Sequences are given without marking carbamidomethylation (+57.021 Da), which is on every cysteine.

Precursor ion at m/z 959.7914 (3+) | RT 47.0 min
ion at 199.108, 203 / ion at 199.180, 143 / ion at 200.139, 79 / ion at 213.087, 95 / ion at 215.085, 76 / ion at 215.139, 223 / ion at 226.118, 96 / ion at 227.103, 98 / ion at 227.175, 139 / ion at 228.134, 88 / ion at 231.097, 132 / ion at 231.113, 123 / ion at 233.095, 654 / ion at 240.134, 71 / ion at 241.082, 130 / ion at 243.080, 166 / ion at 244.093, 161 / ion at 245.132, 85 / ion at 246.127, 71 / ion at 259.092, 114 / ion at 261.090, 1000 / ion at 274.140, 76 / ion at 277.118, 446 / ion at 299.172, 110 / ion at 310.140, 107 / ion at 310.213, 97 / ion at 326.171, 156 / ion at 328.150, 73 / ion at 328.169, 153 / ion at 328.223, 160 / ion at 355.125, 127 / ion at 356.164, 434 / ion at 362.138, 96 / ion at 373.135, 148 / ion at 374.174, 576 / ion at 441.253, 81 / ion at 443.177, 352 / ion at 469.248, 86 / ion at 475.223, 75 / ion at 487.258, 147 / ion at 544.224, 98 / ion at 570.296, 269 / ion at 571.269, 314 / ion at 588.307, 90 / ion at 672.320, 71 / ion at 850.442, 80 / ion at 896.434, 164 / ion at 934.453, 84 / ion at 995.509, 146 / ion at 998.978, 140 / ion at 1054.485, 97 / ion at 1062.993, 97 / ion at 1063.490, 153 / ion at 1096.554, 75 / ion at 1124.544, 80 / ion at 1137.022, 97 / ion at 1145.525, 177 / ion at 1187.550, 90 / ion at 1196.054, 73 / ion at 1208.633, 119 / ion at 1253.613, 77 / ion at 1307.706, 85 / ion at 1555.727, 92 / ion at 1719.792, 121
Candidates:
1. EMLLTPTEDKPEVVEKIEEENEEF [0.60]
2. another sequence or form [0.40]
Neutral mass: 2876.352 Da
Identified fragments:
ion	m/z
internal TP	199.108
internal LL-CO	199.180
internal TE-H2O	213.087
internal LT	215.139
internal PE	227.103
internal LL	227.175
internal TE	231.097
a2	233.095
internal EE-H2O	241.082
b2-H2O	243.080
internal EN	244.093
internal ML	245.132
internal EE	259.092
b2	261.090
y2-H2O	277.118
internal PTE-H2O	310.140
internal LLT-H2O	310.213
internal PEV	326.171
internal PTE	328.150
internal LLT	328.223
internal EEN-H2O	355.125
b3-H2O	356.164
internal EEN	373.135
b3	374.174
internal PTED	443.177
b4-H2O	469.248
b4	487.258
b5-H2O	570.296
internal PTEDK	571.269
b5	588.307
y19-NH3²⁺	1137.022
y19²⁺	1145.525
y20-NH3²⁺	1187.550
y20²⁺	1196.054
y14	1719.792

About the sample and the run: This sample is of Aliivibrio salmonicida LFI1238 origin. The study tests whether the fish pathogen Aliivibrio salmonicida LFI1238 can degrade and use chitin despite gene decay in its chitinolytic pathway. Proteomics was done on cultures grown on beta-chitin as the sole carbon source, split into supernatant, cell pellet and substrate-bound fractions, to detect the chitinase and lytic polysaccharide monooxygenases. Conditions of this sample: strain: LFI1238; medium: minimal medium with 1% beta-chitin as sole carbon source; time: mid-exponential phase. The protein sample was treated with trypsin for digestion. The mass spectrometer used was Q Exactive, with HCD as the fragmentation method.